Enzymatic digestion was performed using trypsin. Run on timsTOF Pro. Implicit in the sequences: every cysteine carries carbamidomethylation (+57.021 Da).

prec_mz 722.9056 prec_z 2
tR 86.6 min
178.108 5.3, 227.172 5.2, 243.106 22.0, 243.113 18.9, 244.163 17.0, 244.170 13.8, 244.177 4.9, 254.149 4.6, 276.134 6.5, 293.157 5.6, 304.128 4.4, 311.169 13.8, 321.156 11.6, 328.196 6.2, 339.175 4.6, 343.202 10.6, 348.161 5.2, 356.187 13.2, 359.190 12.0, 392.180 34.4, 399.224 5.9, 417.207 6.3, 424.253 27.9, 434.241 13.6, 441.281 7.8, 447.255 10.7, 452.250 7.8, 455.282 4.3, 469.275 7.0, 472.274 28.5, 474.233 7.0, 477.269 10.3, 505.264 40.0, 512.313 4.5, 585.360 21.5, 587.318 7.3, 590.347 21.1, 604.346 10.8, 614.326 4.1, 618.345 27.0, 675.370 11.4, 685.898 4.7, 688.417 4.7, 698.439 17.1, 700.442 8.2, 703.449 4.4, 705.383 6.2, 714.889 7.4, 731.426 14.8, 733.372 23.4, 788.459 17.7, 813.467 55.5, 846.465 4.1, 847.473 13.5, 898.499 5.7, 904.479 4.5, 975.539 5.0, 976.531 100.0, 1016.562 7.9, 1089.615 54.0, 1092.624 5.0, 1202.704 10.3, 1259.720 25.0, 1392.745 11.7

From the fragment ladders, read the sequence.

Precursor at m/z 722.9056 and 2+, hence neutral mass 1443.797 Da.

y fragments, read from the C-terminus, starting with one water and one proton (19.018):
y2 244.163: +225.145 = perhaps K + P (order unknown)
y3 359.190: +115.027 = D
y4 472.274: +113.084 = L/I
y5 585.360: +113.086 = L/I
y6 698.439: +113.079 = L/I
y7 813.467: +115.028 = D
y8 976.531: +163.064 = Y
y9 1089.615: +113.084 = L/I
y10 1202.704: +113.089 = L/I
y11 1259.720: +57.016 = G
From the final y ion to the full peptide (MH+): 185.08 = perhaps A + N, or G + Q (order unknown)

b ions: N-terminus first, starting mass one proton (1.007):
b? 243.106: +242.099 = perhaps N + Q (order unknown)
b? 356.187: +113.081 = L/I
b? 469.275: +113.088 = L/I

Reading, N- to C-terminus: <gap 185.08>GLLYDLLLD<gap 225.145> (unresolved stretches are given as masses). Any L could be I.

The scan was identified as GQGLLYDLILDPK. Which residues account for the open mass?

185.08: GQ, 185.080 by calculation
225.145: PK, 225.148 by calculation
Whole peptide: calculated 1443.797 Da, measured 1443.797.

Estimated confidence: 0.99
Interpreted peaks: y2 244.163, y3 359.190, y4 472.274, y5 585.360, y6 698.439, y7 813.467, y8 976.531, y9 1089.615, y10 1202.704, y11 1259.720, b3 243.106, b4 356.187, b5 469.275, b5-NH3 452.250, b6-H2O 614.326, a4 328.196, a5 441.281, int. LYD 392.180, int. GLLY 447.255, int. DLIL 455.282, int. LLYD 505.264